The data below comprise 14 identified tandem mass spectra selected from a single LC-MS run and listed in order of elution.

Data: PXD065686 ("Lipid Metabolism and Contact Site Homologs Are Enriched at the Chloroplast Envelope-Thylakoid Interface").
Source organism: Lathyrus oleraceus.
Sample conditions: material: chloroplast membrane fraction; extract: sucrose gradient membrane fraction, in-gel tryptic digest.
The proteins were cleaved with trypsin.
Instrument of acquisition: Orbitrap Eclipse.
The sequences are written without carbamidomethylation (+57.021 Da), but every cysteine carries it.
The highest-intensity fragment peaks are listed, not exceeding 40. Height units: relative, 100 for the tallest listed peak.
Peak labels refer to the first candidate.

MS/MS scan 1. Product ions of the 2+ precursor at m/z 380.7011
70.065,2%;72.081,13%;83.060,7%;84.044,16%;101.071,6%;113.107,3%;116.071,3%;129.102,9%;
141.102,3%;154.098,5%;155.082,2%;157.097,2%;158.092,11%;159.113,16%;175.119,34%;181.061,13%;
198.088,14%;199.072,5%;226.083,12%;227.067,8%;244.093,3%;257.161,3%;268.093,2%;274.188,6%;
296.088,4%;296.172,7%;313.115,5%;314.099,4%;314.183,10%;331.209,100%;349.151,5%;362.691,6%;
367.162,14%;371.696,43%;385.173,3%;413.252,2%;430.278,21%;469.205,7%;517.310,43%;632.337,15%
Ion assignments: y1 +R 175.119; y2 +V 274.188; y3 +G 331.209; y4 +V 430.278; y5 +S 517.310; y6 +D 632.337; b2 +QD 244.093; y1-NH3 158.092; y2-NH3 257.161; y3-NH3 314.183; y4-NH3 413.252; b2-H2O 226.083; b2-NH3 227.067; b3-H2O 313.115; b3-NH3 314.099; b5-H2O 469.205; a1 101.071; prec-H2O^2+ 371.696; VG-CO internal 129.102; VG internal 157.097; imm(V) 72.081; imm(Q-NH3) 84.044
Shortlist:
1) QDSVGVR | 0.99

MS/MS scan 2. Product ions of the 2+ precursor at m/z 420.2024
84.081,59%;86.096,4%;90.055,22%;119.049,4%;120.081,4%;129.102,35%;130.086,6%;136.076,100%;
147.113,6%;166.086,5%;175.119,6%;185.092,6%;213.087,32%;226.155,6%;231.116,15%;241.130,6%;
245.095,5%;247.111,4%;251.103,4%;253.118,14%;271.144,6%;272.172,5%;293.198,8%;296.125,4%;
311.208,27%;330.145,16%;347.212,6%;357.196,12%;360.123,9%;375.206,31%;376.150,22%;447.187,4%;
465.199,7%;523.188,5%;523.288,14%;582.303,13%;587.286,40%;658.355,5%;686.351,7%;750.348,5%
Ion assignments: y1 +A 90.055; y2 +Y 253.118; y4 +PD 465.199; b3 +KVM(+15.99) 375.206; b5 +PD 587.286; b6 +Y 750.348; y4-H2O 447.187; b3-CH4SO 311.208; b3-H2O 357.196; b5-CH4SO 523.288; b6-CH4SO 686.351; a3 347.212; PD-CO internal 185.092; PD internal 213.087; M(+15.99)P internal 245.095; VM(+15.99) internal 247.111; M(+15.99)PD internal 360.123; PDY internal 376.150; M(+15.99)PDY internal 523.188; imm(K-NH3) 84.081; imm(Y) 136.076
Shortlist:
1) KVM(+15.99)PDYA | 0.98

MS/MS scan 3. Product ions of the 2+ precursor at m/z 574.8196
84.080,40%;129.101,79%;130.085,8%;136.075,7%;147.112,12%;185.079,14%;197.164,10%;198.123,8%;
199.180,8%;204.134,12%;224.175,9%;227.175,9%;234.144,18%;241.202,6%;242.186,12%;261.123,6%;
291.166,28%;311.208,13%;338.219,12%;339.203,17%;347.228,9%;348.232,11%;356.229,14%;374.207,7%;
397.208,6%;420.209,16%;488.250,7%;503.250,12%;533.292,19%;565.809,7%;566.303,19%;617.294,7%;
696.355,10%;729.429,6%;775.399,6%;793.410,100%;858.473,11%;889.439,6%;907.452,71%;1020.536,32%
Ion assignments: y1 +K 147.112; y2 +G 204.134; y3 +S 291.166; y4 +E 420.209; y5 +L 533.292; y6 +Y 696.355; y7 +P 793.410; y7^2+ 397.208; y8 +N 907.452; y9 +L 1020.536; b2 +KL 242.186; b3 +N 356.229; b6 +PYL 729.429; b7 +E 858.473; y1-H2O 129.101; y1-NH3 130.085; y7-H2O 775.399; y8-H2O 889.439; b2-H2O 224.175; b3-H2O 338.219; b3-NH3 339.203; prec-H2O^2+ 565.809; prec-NH3^2+ 566.303; PY internal 261.123; PYL internal 374.207; LNPY internal 488.250; PYLE internal 503.250; imm(K-NH3) 84.080; imm(Y) 136.075
Shortlist:
1) KLNPYLESGK | 0.99

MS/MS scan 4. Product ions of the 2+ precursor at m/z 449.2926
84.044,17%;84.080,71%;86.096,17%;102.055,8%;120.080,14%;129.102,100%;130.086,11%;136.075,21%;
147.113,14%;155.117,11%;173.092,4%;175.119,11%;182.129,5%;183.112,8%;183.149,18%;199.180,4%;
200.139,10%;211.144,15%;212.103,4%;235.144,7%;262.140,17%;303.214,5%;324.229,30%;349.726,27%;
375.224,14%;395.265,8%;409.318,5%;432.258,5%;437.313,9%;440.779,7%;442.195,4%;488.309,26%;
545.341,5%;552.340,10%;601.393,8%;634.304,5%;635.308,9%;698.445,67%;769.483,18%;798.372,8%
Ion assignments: y1 +K 147.113; y2 +D 262.140; y3 +I 375.224; y4 +L 488.309; y5 +I 601.393; y6 +P 698.445; y6^2+ 349.726; y7 +A 769.483; b2 +KA 200.139; y1-H2O 129.102; y1-NH3 130.086; b2-H2O 182.129; b2-NH3 183.112; prec-NH3^2+ 440.779; PIL internal 324.229; APIL internal 395.265; PILI internal 437.313; PILID internal 552.340; imm(K-NH3) 84.080; imm(L/I) 86.096
Shortlist:
1) KAPILIDK | 0.99

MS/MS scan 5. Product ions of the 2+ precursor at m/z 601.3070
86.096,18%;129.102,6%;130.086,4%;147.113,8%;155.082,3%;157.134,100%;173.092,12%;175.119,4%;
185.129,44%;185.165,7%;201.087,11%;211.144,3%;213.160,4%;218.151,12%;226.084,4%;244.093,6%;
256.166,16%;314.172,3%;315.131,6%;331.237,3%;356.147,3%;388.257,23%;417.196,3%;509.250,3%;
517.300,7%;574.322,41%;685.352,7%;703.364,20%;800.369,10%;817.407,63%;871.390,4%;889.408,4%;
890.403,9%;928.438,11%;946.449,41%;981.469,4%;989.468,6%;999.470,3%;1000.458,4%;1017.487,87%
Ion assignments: y1 +K 147.113; y2 +A 218.151; y3 +L 331.237; y4 +G 388.257; y5 +E 517.300; y6 +G 574.322; y7 +E 703.364; y8 +N 817.407; y9 +E 946.449; y10 +A 1017.487; y10^2+ 509.250; b2 +AL 185.129; b3 +A 256.166; b9 871.390; y1-H2O 129.102; y1-NH3 130.086; y7-H2O 685.352; y9-H2O 928.438; y10-H2O 999.470; y10-NH3 1000.458; a2 157.134; AE-CO internal 173.092; AE internal 201.087; EN-H2O internal 226.084; EN internal 244.093; LAE internal 314.172; AEN internal 315.131; imm(L/I) 86.096
Shortlist:
1) ALAENEGEGLAK | 0.99

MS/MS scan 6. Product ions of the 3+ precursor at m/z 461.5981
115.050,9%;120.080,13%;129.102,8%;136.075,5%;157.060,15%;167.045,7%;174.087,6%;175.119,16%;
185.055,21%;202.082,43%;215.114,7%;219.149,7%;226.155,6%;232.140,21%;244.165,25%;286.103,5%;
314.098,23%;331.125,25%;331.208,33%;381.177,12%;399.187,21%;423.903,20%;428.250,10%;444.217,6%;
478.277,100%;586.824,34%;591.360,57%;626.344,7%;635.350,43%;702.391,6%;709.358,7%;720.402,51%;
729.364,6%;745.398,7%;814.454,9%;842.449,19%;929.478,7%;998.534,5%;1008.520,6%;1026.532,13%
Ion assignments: y2 +PK 244.165; y4 +PS 428.250; y10^2+ 586.824; y11^2+ +P 635.350; y11^3+ 423.903; b7 842.449; y1-H2O 129.102; y2-H2O 226.155; y11-H2O^2+ 626.344; a7 814.454; PSQRPY internal 729.364; imm(Y) 136.075
Shortlist:
1) IPSQRPYIPSPK | 0.90
Probable second peptide in the scan: SNELFVGR/2 at m/z 461.24, with y1 175.119; b2 202.082; y2 232.140; b3 331.125; y3 331.208; y4 478.277; y5 591.360; y6 720.402

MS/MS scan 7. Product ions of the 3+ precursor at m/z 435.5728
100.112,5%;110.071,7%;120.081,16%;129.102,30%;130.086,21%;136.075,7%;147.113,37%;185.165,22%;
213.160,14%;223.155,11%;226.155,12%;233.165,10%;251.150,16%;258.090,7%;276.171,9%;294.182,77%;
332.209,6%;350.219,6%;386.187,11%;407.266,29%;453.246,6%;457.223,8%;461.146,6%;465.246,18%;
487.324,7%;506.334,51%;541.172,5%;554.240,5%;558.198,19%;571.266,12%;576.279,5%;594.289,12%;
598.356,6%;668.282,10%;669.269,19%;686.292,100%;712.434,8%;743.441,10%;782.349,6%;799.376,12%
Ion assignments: y1 +K 147.113; y2 +F 294.182; y3 +I 407.266; y4 +V 506.334; b2 +KP 226.155; b3 +C 386.187; b4 +A 457.223; b5 +N 571.266; b6 +D 686.292; b7 +I 799.376; y1-H2O 129.102; y1-NH3 130.086; y2-H2O 276.171; b5-NH3 554.240; b6-H2O 668.282; b6-NH3 669.269; b7-NH3 782.349; IV-CO internal 185.165; IV internal 213.160; PC internal 258.090; CAND internal 461.146; PCAND internal 558.198; imm(F) 120.081
Shortlist:
1) KPCANDIVIFK | 0.99
Probable second peptide in the scan: HLVDEPQNLIK/3 at m/z 435.91, with b2 251.150; b3 350.219; b4 465.246; y4 487.324; b5 594.289; y6 712.434

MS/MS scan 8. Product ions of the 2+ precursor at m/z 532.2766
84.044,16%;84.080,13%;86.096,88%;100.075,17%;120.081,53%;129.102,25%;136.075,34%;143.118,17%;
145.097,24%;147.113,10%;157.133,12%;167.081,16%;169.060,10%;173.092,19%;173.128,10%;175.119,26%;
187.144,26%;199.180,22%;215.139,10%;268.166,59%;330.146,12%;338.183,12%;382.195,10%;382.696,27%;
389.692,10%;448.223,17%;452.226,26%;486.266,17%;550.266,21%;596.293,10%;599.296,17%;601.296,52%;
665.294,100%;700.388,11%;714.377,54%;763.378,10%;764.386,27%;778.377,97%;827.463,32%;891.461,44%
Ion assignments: y1 +R 175.119; y4 +M(+15.99)VE 550.266; y5 +D 665.294; y6 +L 778.377; y6^2+ 389.692; y7 +L 891.461; b2 +AT 173.092; y4-CH4SO 486.266; y5-CH4SO 601.296; y6-CH4SO 714.377; y7-CH4SO 827.463; b3-H2O 268.166; a2 145.097; TL-CO internal 187.144; TL internal 215.139; imm(E-H2O) 84.044; imm(L/I) 86.096
Shortlist:
1) ATLLDM(+15.99)VER | 0.99

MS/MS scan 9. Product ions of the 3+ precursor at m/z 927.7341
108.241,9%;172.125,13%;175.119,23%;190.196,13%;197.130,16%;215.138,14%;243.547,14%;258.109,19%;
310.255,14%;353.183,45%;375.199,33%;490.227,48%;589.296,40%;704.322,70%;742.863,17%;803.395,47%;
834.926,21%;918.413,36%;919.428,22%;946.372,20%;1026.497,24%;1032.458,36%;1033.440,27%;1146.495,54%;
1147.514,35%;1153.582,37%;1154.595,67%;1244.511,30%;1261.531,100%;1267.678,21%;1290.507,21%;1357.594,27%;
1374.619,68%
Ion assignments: y1 +R 175.119; y3 +AE 375.199; y4 +D 490.227; y5 +V 589.296; y6 +D 704.322; y7 +V 803.395; y8 +D 918.413; y9 +N 1032.458; y10 +N 1146.495; y11 +D 1261.531; y12 +I 1374.619; b8 946.372; y11-NH3 1244.511; y12-NH3 1357.594; b3-H2O 353.183; b12-H2O 1290.507; a2 215.138; QE internal 258.109
Shortlist:
1) ELQEDSDESSTSVIDNNDVDVDAER | 0.99

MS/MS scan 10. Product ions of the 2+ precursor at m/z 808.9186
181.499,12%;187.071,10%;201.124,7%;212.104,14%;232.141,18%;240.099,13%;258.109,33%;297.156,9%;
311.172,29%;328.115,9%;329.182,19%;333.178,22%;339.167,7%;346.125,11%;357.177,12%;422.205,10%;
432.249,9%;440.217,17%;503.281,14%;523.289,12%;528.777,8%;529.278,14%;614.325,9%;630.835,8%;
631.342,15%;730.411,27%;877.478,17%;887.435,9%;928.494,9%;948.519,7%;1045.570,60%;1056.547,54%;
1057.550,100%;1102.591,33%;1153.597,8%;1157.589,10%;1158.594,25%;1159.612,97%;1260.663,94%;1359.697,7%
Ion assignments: y3 +GEK 333.178; y4 +V 432.249; y5 +A 503.281; y6 +Q 631.342; y7 +V 730.411; y8 +F 877.478; y9 +A 948.519; y10 +P 1045.570; y10^2+ 523.289; y11 +G 1102.591; y12 +G 1159.612; y13 +T 1260.663; y13^2+ 630.835; b2 +EG 187.071; b3 +A 258.109; b4 +V 357.177; b10 887.435; b3-H2O 240.099; b4-H2O 339.167; b5-H2O 440.217; a4 329.182; VT internal 201.124; GGP internal 212.104
Shortlist:
1) EGAVTGGPAFVQAVGEK | 0.99

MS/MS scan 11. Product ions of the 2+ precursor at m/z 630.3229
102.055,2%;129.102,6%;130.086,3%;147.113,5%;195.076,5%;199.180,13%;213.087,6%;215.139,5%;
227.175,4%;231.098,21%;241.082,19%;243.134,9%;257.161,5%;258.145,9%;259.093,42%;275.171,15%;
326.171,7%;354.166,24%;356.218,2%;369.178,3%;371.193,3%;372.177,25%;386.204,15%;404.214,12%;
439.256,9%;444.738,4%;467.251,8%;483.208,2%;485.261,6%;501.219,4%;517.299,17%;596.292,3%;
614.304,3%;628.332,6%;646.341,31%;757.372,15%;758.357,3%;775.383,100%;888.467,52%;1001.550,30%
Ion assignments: y1 +K 147.113; y2 +Q 275.171; y3 +E 404.214; y4 +I 517.299; y5 +E 646.341; y6 +E 775.383; y7 +I 888.467; y7^2+ 444.738; y8 +L 1001.550; b2 +EE 259.093; b3 +L 372.177; b4 +I 485.261; b5 +E 614.304; y1-H2O 129.102; y1-NH3 130.086; y2-H2O 257.161; y2-NH3 258.145; y3-H2O 386.204; y5-H2O 628.332; y6-H2O 757.372; y6-NH3 758.357; b2-H2O 241.082; b3-H2O 354.166; b4-H2O 467.251; b5-H2O 596.292; a1 102.055; a2 231.098; LI-CO internal 199.180; EL-CO internal 215.139; LI internal 227.175; EL internal 243.134; ELI internal 356.218; IEQ internal 371.193; EEIE internal 501.219
Shortlist:
1) EELIEEIEQK | 0.99

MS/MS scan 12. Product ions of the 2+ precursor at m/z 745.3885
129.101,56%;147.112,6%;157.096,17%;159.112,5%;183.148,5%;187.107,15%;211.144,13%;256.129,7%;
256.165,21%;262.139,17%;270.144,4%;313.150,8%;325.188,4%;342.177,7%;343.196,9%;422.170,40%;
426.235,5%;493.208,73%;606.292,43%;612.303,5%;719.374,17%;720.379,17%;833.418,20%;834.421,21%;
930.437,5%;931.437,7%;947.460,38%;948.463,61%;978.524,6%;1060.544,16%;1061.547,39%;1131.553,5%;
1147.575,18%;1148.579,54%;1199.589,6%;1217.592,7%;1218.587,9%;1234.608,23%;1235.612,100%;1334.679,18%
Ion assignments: y1 +K 147.112; y2 +D 262.139; y3 +C 422.170; y4 +A 493.208; y5 +L 606.292; y6 +L 719.374; y7 +N 833.418; y8 +N 947.460; y9 +L 1060.544; y10 +S 1147.575; y11 +S 1234.608; b2 +GV 157.096; b3 +V 256.165; b4 +S 343.196; y8-NH3 930.437; y11-NH3 1217.592; b4-H2O 325.188; a2 129.101; VS-CO internal 159.112; VS internal 187.107; LNN internal 342.177; y7 iso1 834.421; y11-NH3 iso1 1218.587
Shortlist:
1) GVVSSLNNLLACDK | 0.99

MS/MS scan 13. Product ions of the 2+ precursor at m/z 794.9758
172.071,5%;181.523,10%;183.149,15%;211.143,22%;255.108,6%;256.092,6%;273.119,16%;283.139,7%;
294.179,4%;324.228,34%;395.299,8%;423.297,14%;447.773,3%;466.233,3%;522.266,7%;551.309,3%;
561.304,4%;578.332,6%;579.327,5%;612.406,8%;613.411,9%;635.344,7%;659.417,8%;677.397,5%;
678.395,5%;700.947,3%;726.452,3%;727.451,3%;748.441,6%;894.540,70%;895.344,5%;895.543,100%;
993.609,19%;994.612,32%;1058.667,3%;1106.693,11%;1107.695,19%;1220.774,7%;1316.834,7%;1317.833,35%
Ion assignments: y6 612.406; y7 +N 726.452; y9 +PA 894.540; y9^2+ 447.773; y10 +V 993.609; y11 +L 1106.693; y13 +PL 1316.834; b2 +NG 172.071; b3 +T 273.119; b3-H2O 255.108; b3-NH3 256.092; b5-NH3 466.233; b6-H2O 578.332; b7-H2O 677.397; PAN internal 283.139; PLL internal 324.228; PLLV internal 423.297; PANPAA internal 522.266
Shortlist:
1) NGTPLLVPANPAALLK | 0.90

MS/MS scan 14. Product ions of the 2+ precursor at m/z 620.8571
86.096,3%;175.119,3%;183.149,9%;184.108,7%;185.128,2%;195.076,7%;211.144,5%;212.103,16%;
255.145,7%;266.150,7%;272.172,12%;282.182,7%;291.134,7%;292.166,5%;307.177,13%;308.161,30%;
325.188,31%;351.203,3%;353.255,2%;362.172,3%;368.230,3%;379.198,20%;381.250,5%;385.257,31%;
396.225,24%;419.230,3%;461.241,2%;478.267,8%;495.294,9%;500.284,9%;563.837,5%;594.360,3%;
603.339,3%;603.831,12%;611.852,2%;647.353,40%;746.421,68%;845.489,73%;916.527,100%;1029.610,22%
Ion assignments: y1 +R 175.119; y2 +P 272.172; y3 +I 385.257; y4 +D 500.284; y5 +F 647.353; y6 +V 746.421; y7 +V 845.489; y8 +A 916.527; y9 +L 1029.610; y10^2+ +P 563.837; b2 +NP 212.103; b3 +L 325.188; b4 +A 396.225; b5 +V 495.294; b6 +V 594.360; y2-NH3 255.145; y3-NH3 368.230; b2-NH3 195.076; b3-H2O 307.177; b3-NH3 308.161; b4-NH3 379.198; b5-NH3 478.267; a2 184.108; prec-H2O^2+ 611.852; PL-CO internal 183.149; LA internal 185.128; PL internal 211.144; PLA internal 282.182; VFD internal 362.172; PLAV internal 381.250; VVFD internal 461.241; imm(L/I) 86.096
Shortlist:
1) NPLAVVFDIPR | 0.99